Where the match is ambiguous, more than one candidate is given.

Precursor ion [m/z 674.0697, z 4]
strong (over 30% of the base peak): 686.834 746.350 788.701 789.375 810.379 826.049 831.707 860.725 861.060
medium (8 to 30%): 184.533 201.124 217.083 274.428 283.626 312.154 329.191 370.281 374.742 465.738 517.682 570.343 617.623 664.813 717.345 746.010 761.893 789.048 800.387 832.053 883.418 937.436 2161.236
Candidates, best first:
#1 LSEGASYLDHTFPAEKM[Oxidation]DDAVAPGR, 0.90
Elemental formula: C116H177N31O41S | Monoisotopic mass: 2692.2439 Da | Error: +2.2 ppm | Intensity explained: 52% | Protein match: Coagulation factor V (F5, P12259) | Location: 122-146 | Taxon: Homo sapiens | Observed mass: 2692.250 Da | Residues the ladder does not order: G4-A5, S6-F12, P13-M17, A20-A22, P23-R25
Matched peaks: 329.191 [y3], 570.343 [y6], 800.387 [y8], 686.834 [y13 2+], 746.010 [y20 3+], 788.701 [y22 3+], 831.707 [y23 3+], 860.725 [y24 3+], 201.124 [b2], 312.154 [b3-H2O], 861.060 [y24 3+ iso1]

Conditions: Organism(s): Homo sapiens. The enzyme used for digestion was trypsin. MS2 fragmentation method: HCD.